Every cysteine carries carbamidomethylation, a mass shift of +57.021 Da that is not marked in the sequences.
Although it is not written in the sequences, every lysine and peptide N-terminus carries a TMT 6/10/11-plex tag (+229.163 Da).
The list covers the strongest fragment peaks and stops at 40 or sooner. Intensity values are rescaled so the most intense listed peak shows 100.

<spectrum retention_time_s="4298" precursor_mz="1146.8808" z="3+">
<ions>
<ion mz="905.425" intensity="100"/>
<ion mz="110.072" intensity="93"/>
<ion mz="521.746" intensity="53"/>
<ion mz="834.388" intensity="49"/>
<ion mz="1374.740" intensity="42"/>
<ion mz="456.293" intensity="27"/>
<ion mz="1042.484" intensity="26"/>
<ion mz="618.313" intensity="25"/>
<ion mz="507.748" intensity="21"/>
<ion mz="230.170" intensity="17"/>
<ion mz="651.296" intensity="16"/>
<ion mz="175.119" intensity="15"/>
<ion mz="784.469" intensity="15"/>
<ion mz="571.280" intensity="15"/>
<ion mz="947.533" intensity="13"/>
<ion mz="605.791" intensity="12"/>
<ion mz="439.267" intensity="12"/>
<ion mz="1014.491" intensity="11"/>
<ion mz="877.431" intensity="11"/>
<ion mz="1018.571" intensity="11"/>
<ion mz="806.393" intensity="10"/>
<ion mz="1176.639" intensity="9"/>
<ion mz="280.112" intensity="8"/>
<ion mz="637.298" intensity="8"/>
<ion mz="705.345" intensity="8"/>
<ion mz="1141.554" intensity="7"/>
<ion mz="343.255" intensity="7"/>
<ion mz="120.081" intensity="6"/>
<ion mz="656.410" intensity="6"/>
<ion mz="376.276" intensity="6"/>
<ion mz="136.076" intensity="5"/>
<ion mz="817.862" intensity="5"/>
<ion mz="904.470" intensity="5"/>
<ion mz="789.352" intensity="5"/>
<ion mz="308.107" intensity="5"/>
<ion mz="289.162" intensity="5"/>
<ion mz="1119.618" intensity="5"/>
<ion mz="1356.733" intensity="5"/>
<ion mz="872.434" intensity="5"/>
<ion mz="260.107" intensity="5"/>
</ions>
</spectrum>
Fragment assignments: y1 175.12, y4 456.29, y6 656.41, y8 784.47, y9 947.53, y10 1018.57, y11 1119.62, y12 1176.64, y14 1374.74, b1 343.26, b3 618.31, b4 705.35, b5 834.39, b6 905.43, b7 1042.48, b7^2+ 521.75, b8 1141.55, b8^2+ 571.28, b9^2+ 651.30, b11^2+ 789.35, b12^2+ 817.86, y4-NH3 439.27, y14-H2O 1356.73, a5 806.39, a6 877.43, a7 1014.49, int VC 260.11, int CF-CO 280.11, int CF 308.11, immonium H 110.07, immonium F 120.08, immonium Y 136.08, tag ion 230.17
Possible peptides:
1) LCDSEAHVCFEGLDSDPTGTAYGASIPLAR	firm, 99%
Intensity explained: 91%
Cleavages seen: 19 of 29
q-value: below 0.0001
From protein: Sulfite oxidase, mitochondrial (Suox, Q8R086)
Position in protein: 310-339
Precursor neutral mass: 3437.621 Da

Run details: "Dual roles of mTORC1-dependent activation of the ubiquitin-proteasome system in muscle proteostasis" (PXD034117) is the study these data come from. The material is from Mus musculus. Sample details: material: skeletal muscle. The proteins underwent trypsin digestion. Note that the instrument was Q Exactive HF.